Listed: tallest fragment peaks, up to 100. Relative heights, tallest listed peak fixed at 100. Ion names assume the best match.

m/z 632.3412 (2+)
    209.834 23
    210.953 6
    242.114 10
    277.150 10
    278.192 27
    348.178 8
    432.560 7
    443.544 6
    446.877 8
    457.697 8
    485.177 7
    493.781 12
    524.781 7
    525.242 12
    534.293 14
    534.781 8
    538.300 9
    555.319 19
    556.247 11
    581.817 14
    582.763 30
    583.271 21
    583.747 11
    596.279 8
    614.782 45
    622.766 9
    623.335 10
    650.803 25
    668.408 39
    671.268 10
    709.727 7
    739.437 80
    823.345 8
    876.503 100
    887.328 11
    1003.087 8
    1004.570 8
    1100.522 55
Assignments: [(555.319, "y5"), (668.408, "y6 +L"), (739.437, "y7 +A"), (876.503, "y8 +H"), (1004.570, "y9 +Q"), (538.300, "y10++ +A"), (581.817, "y11++ +S"), (525.242, "b5"), (596.279, "b6 +A"), (493.781, "y9-H2O++"), (242.114, "b3-H2O"), (623.335, "parent-H2O++")]
Hits:
  TSAQHALTSVSR[Label:13C(6)], 99%
Modified residues: a heavy SILAC label on R12 | Calculated monoisotopic mass: 1262.6674 Da | Matched intensity: 45% | Cleavages seen: 7 of 11 | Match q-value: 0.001 | Protein match: C-X-C chemokine receptor type 4 (CXCR4, P61073)

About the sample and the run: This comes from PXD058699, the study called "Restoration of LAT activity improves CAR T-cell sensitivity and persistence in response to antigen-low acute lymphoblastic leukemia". Source species: Homo sapiens. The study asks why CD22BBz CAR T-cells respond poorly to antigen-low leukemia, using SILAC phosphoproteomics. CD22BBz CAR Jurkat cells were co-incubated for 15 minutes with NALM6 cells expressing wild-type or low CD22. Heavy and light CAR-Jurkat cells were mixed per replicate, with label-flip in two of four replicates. Proteins were cut into peptides with trypsin. Measured on Q Exactive HF-X. Fragments with a clear isotope pattern were recalculated as singly charged ions.